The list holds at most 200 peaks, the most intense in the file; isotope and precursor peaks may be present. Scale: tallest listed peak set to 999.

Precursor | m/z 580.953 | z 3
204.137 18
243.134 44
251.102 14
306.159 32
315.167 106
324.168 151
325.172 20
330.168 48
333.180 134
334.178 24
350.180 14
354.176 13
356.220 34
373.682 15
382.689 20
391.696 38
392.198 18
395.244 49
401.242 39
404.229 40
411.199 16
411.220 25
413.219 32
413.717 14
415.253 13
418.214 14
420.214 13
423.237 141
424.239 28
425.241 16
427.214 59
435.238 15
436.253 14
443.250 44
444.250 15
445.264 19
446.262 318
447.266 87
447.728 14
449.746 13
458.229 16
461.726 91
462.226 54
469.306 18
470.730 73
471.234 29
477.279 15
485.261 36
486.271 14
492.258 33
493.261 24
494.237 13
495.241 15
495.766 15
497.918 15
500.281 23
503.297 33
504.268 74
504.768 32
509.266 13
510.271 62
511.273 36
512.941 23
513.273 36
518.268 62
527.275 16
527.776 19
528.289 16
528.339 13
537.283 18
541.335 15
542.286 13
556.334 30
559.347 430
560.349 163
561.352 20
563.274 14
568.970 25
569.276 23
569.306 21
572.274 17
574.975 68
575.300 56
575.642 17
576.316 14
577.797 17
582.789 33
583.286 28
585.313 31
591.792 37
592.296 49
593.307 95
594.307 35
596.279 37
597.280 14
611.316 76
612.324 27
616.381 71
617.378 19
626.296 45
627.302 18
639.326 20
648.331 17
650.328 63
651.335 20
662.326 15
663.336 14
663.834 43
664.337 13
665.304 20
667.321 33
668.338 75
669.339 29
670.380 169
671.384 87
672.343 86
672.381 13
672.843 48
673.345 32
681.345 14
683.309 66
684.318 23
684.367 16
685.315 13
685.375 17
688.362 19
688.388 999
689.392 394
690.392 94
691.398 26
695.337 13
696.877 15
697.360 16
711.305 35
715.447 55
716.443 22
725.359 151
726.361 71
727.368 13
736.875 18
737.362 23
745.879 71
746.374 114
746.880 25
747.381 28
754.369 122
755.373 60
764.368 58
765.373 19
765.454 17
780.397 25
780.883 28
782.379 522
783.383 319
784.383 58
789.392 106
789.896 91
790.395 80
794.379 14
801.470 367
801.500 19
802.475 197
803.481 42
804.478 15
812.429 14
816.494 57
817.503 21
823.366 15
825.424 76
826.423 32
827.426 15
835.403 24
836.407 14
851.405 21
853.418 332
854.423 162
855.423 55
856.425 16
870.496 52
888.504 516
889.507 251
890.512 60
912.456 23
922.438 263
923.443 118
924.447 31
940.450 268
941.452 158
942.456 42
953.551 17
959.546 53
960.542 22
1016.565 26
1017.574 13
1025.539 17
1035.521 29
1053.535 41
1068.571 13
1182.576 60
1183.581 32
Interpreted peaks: 404.229 = y3; 503.297 = y4; 616.381 = y5; 715.447 = y6; 816.494 = y7; 953.551 = y8; 477.279 = y8^2; 1068.571 = y9; 585.313 = y10^2; 672.343 = y11^2; 745.879 = y12^2; 789.392 = y13^2; 251.102 = b2; 486.271 = y4-17; 576.316 = y10-18^2; 663.834 = y11-17^2; 736.875 = y12-18^2; 737.362 = y12-17^2; 780.397 = y13-18^2; 780.883 = y13-17^2; 664.337 = y11-17^2 13C; 672.843 = y11^2 13C; 673.345 = y11^2 13C2; 746.374 = y12^2 13C; 746.880 = y12^2 13C2; 747.381 = y12^2 13C3; 789.896 = y13^2 13C; 790.395 = y13^2 13C2; 817.503 = y7 13C
Candidate sequences:
* YSFC(+71.04)TDHTVLVQTR (prob. 90%)
Molecular formula: C76H117N21O24S
Monoisotopic mass: 1739.8301 Da
Bond coverage: 11 of 13
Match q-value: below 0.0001
Protein: Fibronectin (FN1, P02751)
Residues: 398-411
Apparently also in the isolation window: VSHVSTGGGASLELLEGK, 3+, precursor 580.98. Ions: 204.137 = y2; 324.168 = b3; 333.180 = y3; 423.237 = b4; 446.262 = y4; 510.271 = b5; 559.347 = y5; 611.316 = b6; 668.338 = b7; 688.388 = y6; 725.359 = b8; 782.379 = b9; 801.470 = y7; 853.418 = b10; 888.504 = y8; 940.450 = b11; 959.546 = y9; 1016.565 = y10; 1053.535 = b12; 1182.576 = b13

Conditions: Origin (species): Homo sapiens. Protease: trypsin. What were the spectra measured on? timsTOF Pro.